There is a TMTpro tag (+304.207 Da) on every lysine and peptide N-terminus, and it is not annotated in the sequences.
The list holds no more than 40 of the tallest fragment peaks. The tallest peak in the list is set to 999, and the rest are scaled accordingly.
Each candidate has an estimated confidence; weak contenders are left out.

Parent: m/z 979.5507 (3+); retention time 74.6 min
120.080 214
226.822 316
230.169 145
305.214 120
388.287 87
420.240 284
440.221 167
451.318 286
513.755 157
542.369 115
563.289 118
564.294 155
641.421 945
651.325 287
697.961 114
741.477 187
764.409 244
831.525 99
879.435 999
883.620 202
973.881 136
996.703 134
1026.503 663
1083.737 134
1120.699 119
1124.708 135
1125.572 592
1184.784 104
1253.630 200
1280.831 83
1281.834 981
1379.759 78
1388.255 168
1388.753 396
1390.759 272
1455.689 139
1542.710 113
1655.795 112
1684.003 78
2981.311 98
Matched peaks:
879.435  b6
1281.834  y6
641.421  y6(2+)
1026.503  b7
1125.572  b8
651.325  b4
451.318  y1
420.240  b1
764.409  b5
120.080  imm F
883.620  y2
1253.630  b9
741.477  y8(2+)
564.294  b3
1455.689  b11
973.881  prec-NH3(3+)
1083.737  y4
996.703  y3
305.214  whole tag
542.369  y4(2+)
697.961  y7(2+)
1542.710  b12
1655.795  b13
1184.784  y5
831.525  int. PTSLK
1684.003  y10
Proposed sequence: DGSSIDFVQSDSLPTSLKK, 0.99
Mods: only the fixed ones | Calculated monoisotopic mass: 2935.6324 Da | Precursor mass error: -0.7 ppm | Explained intensity: 77% | Bonds covered: 16 of 18 | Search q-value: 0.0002 | Neutral mass: 2935.630 Da

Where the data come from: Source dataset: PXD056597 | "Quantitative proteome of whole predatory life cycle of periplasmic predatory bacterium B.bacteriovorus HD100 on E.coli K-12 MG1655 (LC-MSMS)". Taxonomy: Bdellovibrio bacteriovorus HD100. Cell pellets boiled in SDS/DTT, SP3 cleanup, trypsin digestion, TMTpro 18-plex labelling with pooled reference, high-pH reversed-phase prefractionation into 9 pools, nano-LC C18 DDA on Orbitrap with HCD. Experimental condition: strain: HD100 and K-12 MG1655; material: cell pellet; genotype: wild type; medium: Ca/HEPES buffer. Protease: trypsin. For these measurements the instrument was Orbitrap Fusion Lumos.